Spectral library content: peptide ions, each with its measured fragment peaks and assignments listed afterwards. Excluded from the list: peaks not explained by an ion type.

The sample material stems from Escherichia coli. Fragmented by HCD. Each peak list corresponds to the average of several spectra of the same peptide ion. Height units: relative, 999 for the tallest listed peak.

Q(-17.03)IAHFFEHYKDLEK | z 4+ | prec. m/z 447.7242
110.070	641	imm H
120.079	798	imm F
129.100	755	y1-H2O
130.085	283	y1-NH3
136.074	475	imm Y
147.111	574	y1
197.126	999	a2
258.144	182	y2-H2O
276.155	125	y2
356.171	132	int(AHF)
389.242	142	y3
405.221	148	a4
414.177	121	int(FEH)
433.217	265	b4
466.746	146	y7(2+)
467.240	150	y7(2+) M+1
504.261	379	y4
521.920	157	y12(3+)
522.253	270	y8-H2O(2+)
604.791	171	y9(2+)
605.297	201	y9(2+) M+1
669.326	155	y10-H2O(2+)
678.326	409	y10(2+)
795.413	175	y6
Confidence in the match: 99%

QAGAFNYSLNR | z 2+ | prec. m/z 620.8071
86.097	729	imm L/I
87.056	106	imm N
101.071	268	a1
112.087	38	imm R-NH3
120.081	439	imm F
136.075	159	imm Y
172.107	356	a2
175.119	341	y1
182.092	297	b2-H2O
183.076	137	b2-NH3
200.102	271	b2
201.123	36	int(SL)
239.112	71	b3-H2O
240.097	104	b3-NH3
257.124	68	b3
262.117	94	int(FN)
272.134	94	y2-NH3
289.160	137	y2
290.159	38	y2 M+1
310.149	165	b4-H2O
311.134	443	b4-NH3
402.244	105	y3
489.277	420	y4
611.800	999	prec-H2O(2+)
652.339	413	y5
735.310	48	b7-NH3
749.353	131	y6-NH3
766.382	626	y6
896.421	95	y7-NH3
913.449	510	y7
984.486	127	y8
1041.508	695	y9
1112.543	128	y10
Confidence in the match: 99%

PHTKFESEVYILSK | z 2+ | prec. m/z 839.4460
129.103	169	y1-H2O
130.087	51	y1-NH3
136.076	85	imm Y
147.113	108	y1
207.125	92	a2
216.135	62	y2-H2O
230.150	36	int(TK)
234.145	283	y2
235.120	999	b2
239.114	63	int(HT)
276.167	98	int(KF)
336.167	73	b3
347.229	225	y3
446.252	37	b4-H2O
460.314	82	y4
464.261	42	b4
528.263	66	b9(2+)
593.318	49	b5-H2O
600.789	54	b10-H2O(2+)
609.794	131	b10(2+)
623.379	75	y5
666.336	59	b11(2+)
722.884	35	b12(2+)
740.375	45	b6
781.915	80	y13-H2O(2+)
790.921	123	y13(2+)
830.440	202	prec-H2O(2+)
938.521	59	y8
956.450	44	b8
1055.518	84	b9
1067.563	70	y9
1214.626	155	y10
1218.581	120	b10
1313.649	33	b11-H2O
1331.666	103	b11
1342.729	104	y11
1425.766	64	y12-H2O
1443.777	191	y12
Confidence in the match: 99%

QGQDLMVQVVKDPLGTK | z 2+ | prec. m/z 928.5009
129.103	225	y1-H2O
147.114	105	y1
186.089	64	b2
244.131	73	int(KD)
248.163	67	y2
297.122	100	b3-NH3
305.184	187	y3
314.146	69	b3
341.184	75	int(KDP)
411.166	97	b4-H2O
412.149	358	b4-NH3
429.175	99	b4
497.314	83	y5-H2O
515.323	999	y5
525.234	366	b5-NH3
542.263	69	b5
630.350	195	y6
656.278	183	b6-NH3
755.349	102	b7-NH3
758.446	184	y7
857.515	255	y8
919.505	519	prec-H2O(2+)
919.997	890	prec-NH3(2+)
956.586	211	y9
982.479	84	b9-NH3
1066.629	61	y10-H2O
1067.617	162	y10-NH3
1084.644	301	y10
1183.714	316	y11
1314.757	251	y12
1323.690	118	b12-H2O
1324.672	237	b12-NH3
1341.700	135	b12
1427.838	88	y13
1542.868	78	y14
Confidence in the match: 99%

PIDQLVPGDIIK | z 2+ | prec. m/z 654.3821
101.071	130	imm Q
129.102	243	y1-H2O
130.086	140	y1-NH3
147.113	250	y1
169.134	43	int(VP-CO)
183.149	999	a2
185.165	54	int(LV-CO)
197.129	70	int(VP)
199.181	145	int(II-CO)
211.144	279	b2
213.160	34	int(LV)
216.098	37	int(DQ-CO)
227.176	77	int(II)
242.150	40	int(QL)
244.093	151	int(DQ)
260.197	107	y2
270.108	147	int(PGD)
326.171	285	b3
373.281	70	y3
383.192	198	int(PGDI)
426.235	41	a4
454.228	213	b4
456.243	59	int(DQLV)
496.277	126	int(PGDII)
539.321	75	a5
567.314	190	b5
624.370	36	y6-H2O
642.383	823	y6
666.383	127	b6
741.452	220	y7
854.536	85	y8
965.565	52	y9-NH3
1097.622	205	y10
Confidence in the match: 99%